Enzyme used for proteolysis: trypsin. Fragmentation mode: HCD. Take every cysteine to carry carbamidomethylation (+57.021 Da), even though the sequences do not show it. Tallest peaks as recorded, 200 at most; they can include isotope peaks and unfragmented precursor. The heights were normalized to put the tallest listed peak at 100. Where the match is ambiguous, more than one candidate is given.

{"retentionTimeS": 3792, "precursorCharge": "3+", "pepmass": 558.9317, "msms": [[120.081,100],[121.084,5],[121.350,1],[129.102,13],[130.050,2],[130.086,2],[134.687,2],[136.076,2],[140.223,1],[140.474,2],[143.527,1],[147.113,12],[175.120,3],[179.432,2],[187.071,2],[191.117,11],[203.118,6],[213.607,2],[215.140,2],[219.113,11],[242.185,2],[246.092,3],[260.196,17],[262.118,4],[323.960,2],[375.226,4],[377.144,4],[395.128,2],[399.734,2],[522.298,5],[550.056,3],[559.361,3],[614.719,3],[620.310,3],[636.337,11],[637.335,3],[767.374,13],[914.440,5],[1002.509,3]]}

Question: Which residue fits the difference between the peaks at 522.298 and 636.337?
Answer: Taking the difference yields 114.039, in agreement with asparagine (N), residue mass 114.043.

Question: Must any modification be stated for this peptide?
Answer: No, there is none to report.

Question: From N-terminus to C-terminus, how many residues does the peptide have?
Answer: 14 residues long.

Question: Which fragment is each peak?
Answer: 147.11 y1 | 260.20 y2 | 375.23 y3 | 522.30 y4 | 636.34 y5 | 767.37 y6 | 914.44 y7 | 219.11 b2 | 129.10 y1-H2O | 130.09 y1-NH3 | 242.19 y2-H2O | 191.12 a2 | 187.07 internal-GE | 246.09 internal-MN | 262.12 internal-NF | 377.14 internal-NFD | 120.08 F immonium | 121.08 F immonium 13C | 637.34 y5 13C

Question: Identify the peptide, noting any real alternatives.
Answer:
  FALNGEEFMNFDLK (prob. 99%)

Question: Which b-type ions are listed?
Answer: b2.

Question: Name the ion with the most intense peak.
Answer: m/z 120.081, ion F immonium, the immonium ion of phenylalanine.

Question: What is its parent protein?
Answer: IgG receptor FcRn large subunit p51 (FCGRT, P55899), residues 133 to 146.

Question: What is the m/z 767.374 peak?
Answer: What appears at m/z 767.374 is y6, namely the last 6 residues (MNFDLK), charge 1+.